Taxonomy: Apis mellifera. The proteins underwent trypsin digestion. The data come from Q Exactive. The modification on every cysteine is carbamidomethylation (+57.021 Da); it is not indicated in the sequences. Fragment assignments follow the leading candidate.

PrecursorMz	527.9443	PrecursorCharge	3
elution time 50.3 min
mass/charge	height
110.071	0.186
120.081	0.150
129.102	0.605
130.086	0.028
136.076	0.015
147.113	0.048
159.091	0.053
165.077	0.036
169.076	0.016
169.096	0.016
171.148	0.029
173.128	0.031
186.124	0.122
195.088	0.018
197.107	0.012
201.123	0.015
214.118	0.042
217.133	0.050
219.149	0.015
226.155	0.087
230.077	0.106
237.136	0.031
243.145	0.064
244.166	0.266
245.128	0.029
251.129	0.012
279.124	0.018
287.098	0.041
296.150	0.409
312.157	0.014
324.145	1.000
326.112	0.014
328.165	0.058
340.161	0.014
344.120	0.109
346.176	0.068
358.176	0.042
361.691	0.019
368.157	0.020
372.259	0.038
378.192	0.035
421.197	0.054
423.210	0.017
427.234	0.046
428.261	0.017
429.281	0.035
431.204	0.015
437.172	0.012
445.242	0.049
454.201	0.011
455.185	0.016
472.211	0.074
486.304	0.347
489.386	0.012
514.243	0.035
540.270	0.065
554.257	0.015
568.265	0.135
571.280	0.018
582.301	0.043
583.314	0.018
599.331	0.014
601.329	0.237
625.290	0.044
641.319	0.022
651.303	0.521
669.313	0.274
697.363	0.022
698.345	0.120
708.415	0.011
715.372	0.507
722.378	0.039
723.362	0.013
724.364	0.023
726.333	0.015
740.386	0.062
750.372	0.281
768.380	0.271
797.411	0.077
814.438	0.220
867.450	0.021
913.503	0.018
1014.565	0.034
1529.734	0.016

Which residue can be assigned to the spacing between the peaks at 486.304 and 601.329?
The peaks are 115.025 apart, matching aspartate (D) with residue mass 115.027.

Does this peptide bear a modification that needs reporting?
No reportable modification.

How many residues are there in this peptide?
The peptide has 14 residues.

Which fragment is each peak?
{"y1": 147.113, "y2": 244.166, "y3": 372.259, "y4": 429.281, "y5": 486.304, "y6": 601.329, "y7": 715.372, "y8": 814.438, "y9": 913.503, "y10": 1014.565, "b2": 324.145, "b3": 421.197, "b4": 568.265, "b5": 669.313, "b6": 768.380, "b7": 867.450, "y1-H2O": 129.102, "y1-NH3": 130.086, "y2-H2O": 226.155, "y6-H2O": 583.314, "y7-H2O": 697.363, "y7-NH3": 698.345, "y8-NH3": 797.411, "b5-H2O": 651.303, "b6-H2O": 750.372, "a2": 296.150, "a4": 540.270, "a5": 641.319, "a6": 740.386, "int. TV-CO": 173.128, "int. GK": 186.124, "int. TV": 201.123, "int. VN": 214.118, "int. PF-CO": 217.133, "int. ND": 230.077, "int. GGK": 243.145, "int. PF": 245.128, "int. NDG": 287.098, "int. PFT-H2O": 328.165, "int. NDGG": 344.120, "int. PFT": 346.176, "int. WPF": 431.204, "int. PFTV": 445.242, "imm H": 110.071, "imm F": 120.081, "imm W": 159.091}

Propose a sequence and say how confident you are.
#1 HWPFTVVNDGGKPK 0.99

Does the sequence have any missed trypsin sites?
None were missed.

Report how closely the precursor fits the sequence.
Taking 527.9439 as the calculated m/z, the error equals +0.7 ppm.

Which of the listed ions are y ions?
y1, y2, y3, y4, y5, y6, y7, y8, y9 and y10.

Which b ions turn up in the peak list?
b2, b3, b4, b5, b6 and b7.